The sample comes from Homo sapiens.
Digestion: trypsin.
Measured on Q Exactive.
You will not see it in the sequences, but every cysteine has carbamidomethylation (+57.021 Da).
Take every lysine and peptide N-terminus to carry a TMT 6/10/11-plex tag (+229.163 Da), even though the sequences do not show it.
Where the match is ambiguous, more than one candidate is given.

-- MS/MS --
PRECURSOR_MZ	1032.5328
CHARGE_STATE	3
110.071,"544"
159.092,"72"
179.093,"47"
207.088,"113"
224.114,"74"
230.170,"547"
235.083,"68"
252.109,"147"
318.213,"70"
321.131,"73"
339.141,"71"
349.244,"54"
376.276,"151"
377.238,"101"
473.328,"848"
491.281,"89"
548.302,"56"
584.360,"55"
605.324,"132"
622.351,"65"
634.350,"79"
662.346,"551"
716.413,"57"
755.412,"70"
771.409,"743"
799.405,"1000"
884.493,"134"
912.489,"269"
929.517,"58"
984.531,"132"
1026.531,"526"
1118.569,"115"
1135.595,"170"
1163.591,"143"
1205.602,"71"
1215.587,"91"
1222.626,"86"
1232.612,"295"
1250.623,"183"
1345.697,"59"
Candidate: FNGGGHINHSIFWTNLSPNGGGEPK (prob. 0.99)
Formula: C134[13C]8H209N37[15N]2O39
Calculated mass: 3094.5779 Da
Precursor error: -0.4 ppm
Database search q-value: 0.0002
Protein: Superoxide dismutase [Mn], mitochondrial (SOD2, P04179)
Identified fragments: imm H at 110.071, imm W at 159.092, NH-CO internal at 224.114, intact tag at 230.170, NH internal at 252.109, NHS-H2O internal at 321.131, NHS internal at 339.141, a1 at 349.244, y1 at 376.276, b1 at 377.238, y2 at 473.328, b2 at 491.281, b3 at 548.302, y3-H2O at 584.360, b4 at 605.324, a5 at 634.350, b5 at 662.346, y5 at 716.413, a6 at 771.409, b6 at 799.405, a7 at 884.493, b7 at 912.489, y8 at 984.531, b8 at 1026.531, a9 at 1135.595, b9 at 1163.591, a10 at 1222.626, b10-H2O at 1232.612, b10 at 1250.623, b11-H2O at 1345.697